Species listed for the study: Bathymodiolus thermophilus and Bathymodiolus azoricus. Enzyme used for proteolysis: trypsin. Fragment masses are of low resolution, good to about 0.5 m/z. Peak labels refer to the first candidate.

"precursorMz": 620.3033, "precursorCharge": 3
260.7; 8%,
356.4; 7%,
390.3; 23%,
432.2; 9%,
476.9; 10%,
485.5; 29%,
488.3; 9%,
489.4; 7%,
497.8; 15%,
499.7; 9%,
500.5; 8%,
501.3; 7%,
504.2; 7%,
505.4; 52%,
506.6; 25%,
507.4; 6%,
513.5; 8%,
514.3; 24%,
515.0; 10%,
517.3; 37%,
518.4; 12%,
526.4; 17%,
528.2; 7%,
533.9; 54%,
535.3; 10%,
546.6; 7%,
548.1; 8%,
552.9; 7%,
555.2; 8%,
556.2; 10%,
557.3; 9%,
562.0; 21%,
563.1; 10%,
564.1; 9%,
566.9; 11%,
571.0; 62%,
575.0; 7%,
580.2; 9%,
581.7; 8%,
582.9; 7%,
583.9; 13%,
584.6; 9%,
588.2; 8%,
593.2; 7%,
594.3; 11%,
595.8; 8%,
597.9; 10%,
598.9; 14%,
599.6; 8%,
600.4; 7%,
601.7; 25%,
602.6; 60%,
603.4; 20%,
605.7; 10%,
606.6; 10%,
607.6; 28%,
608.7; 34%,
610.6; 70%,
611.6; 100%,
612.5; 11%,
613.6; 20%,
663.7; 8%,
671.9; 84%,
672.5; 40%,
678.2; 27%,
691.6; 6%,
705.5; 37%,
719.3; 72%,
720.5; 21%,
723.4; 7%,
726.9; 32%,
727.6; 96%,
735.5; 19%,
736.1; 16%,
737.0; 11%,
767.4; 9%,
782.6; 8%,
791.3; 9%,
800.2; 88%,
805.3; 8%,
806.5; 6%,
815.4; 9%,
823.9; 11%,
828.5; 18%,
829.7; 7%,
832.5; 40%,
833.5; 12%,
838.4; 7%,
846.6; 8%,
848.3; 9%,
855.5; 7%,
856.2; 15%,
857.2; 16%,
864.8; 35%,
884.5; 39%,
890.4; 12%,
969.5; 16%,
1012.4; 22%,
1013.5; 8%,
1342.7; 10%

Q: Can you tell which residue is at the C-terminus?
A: It is lysine (K).

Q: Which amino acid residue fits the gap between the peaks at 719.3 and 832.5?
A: The residue mass of leucine or isoleucine (L/I) is 113.1, which matches the gap of 113.2.

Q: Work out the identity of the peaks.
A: y3+ = 390.3 | y8++ = 485.5 | y4-NH3+ = 488.3 | y4+ = 505.4 | b8++ = 514.3 | b4+ = 517.3 | b4+ 13C = 518.4 | y13+++ = 533.9 | b9-H2O++ = 562.0 | y9++ = 566.9 | b9++ = 571.0 | b10-H2O++ = 611.6 | y11++ = 671.9 | b11++ = 678.2 | y6+ = 719.3 | b12++ = 735.5 | y12++ = 736.1 | y13++ = 800.2 | y7+ = 832.5 | y7+ 13C = 833.5 | y14-H2O++ = 855.5 | b14++ = 857.2 | y14++ = 864.8 | y8+ = 969.5 | y11+ = 1342.7

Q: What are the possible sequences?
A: MEKQPLYHLVDDNEK [99%]

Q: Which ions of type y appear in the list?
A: y3, y4, y6, y7, y8, y9, y11, y12, y13 and y14.

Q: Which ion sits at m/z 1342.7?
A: The m/z 1342.7 peak is y11+, meaning the last 11 residues (PLYHLVDDNEK), charge 1+.

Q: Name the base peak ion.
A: The peak at m/z 611.6 is the ion b10-H2O++, which here means the first 10 residues (MEKQPLYHLV), charge 2+ after loss of water.